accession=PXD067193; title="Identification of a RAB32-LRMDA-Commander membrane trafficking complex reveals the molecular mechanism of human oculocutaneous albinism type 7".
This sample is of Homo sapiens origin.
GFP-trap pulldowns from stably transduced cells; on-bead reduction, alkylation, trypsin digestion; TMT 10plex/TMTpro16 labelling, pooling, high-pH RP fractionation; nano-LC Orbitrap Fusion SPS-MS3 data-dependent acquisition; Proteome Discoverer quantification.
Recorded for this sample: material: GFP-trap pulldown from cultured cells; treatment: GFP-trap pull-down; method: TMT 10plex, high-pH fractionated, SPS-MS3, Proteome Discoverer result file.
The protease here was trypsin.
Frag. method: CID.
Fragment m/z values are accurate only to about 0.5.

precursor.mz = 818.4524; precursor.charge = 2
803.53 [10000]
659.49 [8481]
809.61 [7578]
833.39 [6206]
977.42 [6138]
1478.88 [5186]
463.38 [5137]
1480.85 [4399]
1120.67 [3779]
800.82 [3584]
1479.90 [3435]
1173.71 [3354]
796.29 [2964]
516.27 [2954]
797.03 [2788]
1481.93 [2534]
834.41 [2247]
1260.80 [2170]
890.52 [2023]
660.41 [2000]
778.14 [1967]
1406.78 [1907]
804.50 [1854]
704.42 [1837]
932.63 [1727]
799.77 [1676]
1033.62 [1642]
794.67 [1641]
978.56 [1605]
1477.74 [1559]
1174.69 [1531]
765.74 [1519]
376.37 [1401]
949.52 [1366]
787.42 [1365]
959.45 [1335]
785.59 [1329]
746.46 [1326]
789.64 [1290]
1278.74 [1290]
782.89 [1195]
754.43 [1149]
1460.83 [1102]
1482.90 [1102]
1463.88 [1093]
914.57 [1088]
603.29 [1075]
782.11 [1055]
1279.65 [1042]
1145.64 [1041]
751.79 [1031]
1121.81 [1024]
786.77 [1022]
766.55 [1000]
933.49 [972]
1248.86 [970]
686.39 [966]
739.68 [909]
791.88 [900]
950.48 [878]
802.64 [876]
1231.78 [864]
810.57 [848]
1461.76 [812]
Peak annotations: 376.37 = y1 +K[TMT6plex], 463.38 = y2 +S, 659.49 = y4 +PV, 746.46 = y5 +S, 803.53 = y6 +G, 932.63 = y7 +E, 1033.62 = y8 +T, 1120.67 = y9 +S, 1248.86 = y10 +Q, 516.27 = b3 +[TMT6plex]-GTQ, 603.29 = b4 +S, 704.42 = b5 +T, 833.39 = b6 +E, 890.52 = b7 +G, 977.42 = b8 +S, 1173.71 = b10 +PV, 1260.80 = b11 +S, 914.57 = y7-H2O, 686.39 = b5-H2O, 959.45 = b8-H2O, 949.52 = a8, 1145.64 = a10, 809.61 = precursor-H2O^2, 660.41 = y4 13C, 804.50 = y6 13C, 834.41 = b6 13C, 933.49 = y7 13C, 978.56 = b8 13C, 1121.81 = y9 13C, 1174.69 = b10 13C
Call: [TMT6plex]-GTQSTEGSPVSK[TMT6plex] (99%)
Mods: a TMT 6/10/11-plex tag on the N-terminus and a TMT 6/10/11-plex tag on K12
Calculated monoisotopic mass: 1634.8881 Da
Intensity explained: 60%
From protein: Protein FAM83D (FAM83D, Q9H4H8)
Organism: Homo sapiens
Precursor neutral mass: 1634.890 Da
Order not fixed by the main ion series: G1-T2, P9-V10